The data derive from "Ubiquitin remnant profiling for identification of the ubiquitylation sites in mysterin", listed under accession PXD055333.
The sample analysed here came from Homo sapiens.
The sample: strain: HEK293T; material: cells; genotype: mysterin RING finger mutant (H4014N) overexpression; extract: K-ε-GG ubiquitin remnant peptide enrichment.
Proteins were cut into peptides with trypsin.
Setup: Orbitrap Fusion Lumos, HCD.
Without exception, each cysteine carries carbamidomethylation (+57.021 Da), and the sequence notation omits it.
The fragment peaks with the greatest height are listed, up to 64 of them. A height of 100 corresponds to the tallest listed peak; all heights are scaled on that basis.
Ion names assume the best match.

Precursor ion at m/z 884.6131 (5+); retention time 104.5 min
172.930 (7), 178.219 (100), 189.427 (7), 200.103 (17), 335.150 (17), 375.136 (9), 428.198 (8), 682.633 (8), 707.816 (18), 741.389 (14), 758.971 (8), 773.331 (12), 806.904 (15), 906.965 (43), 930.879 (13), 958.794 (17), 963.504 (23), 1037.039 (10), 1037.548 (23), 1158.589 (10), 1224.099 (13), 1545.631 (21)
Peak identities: y_2 at 335.15, y_12^2+ at 741.39, y_13^2+ at 806.90, y_15^2+ at 906.97, y_16^2+ at 963.50, y_17^2+ at 1037.04, y_19^2+ at 1158.59, y_20^2+ at 1224.10, y_24^3+ at 958.79, b_2 at 200.10, b_13^2+ at 707.82, b_14^2+ at 773.33, int. MDQ at 375.14, int. PCGI at 428.20, y_17^2+ M+1 at 1037.55
Proposed sequence: AQVCQQAEHSFAGMPCGIMDQFISLMGQK[+114.0429]GHALLIDCR
Conf.: 90%
Also possible: none close
Monoisotopic mass: 4418.0309 Da | Precursor error: -0.4 ppm | Backbone bonds with an ion: 11 of 37 | Protein's organism: Homo sapiens | Order not fixed by the main ion series: A1-Q2, V3-G13, P15-I18, D20-Q21, S24-L25, G27-D36, C37-R38